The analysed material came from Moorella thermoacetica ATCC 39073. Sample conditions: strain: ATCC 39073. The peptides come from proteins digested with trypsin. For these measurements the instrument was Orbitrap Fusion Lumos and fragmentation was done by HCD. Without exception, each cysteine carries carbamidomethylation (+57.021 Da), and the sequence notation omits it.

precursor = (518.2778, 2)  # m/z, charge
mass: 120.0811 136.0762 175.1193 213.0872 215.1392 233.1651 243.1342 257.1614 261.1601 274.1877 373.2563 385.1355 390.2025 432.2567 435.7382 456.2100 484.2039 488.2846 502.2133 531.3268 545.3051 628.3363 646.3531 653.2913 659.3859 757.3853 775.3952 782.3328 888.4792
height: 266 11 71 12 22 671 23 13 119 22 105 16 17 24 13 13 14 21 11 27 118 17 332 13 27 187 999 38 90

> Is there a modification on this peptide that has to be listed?
No, nothing to report.

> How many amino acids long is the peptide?
The peptide is 9 residues long.

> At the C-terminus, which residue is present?
Residue: arginine (R).

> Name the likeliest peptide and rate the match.
FIETGDVVR
Confidence: almost certain, 99%

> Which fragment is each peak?
m/z 120.0811: F immonium
m/z 175.1193: y1+
m/z 215.1392: int IE-CO
m/z 233.1651: a2+
m/z 243.1342: int IE
m/z 257.1614: y2-NH3+
m/z 261.1601: b2+
m/z 274.1877: y2+
m/z 373.2563: y3+
m/z 390.2025: b3+
m/z 435.7382: y8-H2O++
m/z 488.2846: y4+
m/z 545.3051: y5+
m/z 628.3363: y6-H2O+
m/z 646.3531: y6+
m/z 757.3853: y7-H2O+
m/z 775.3952: y7+
m/z 888.4792: y8+

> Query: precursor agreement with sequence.
A theoretical m/z of 518.2771 puts the error at +1.3 ppm.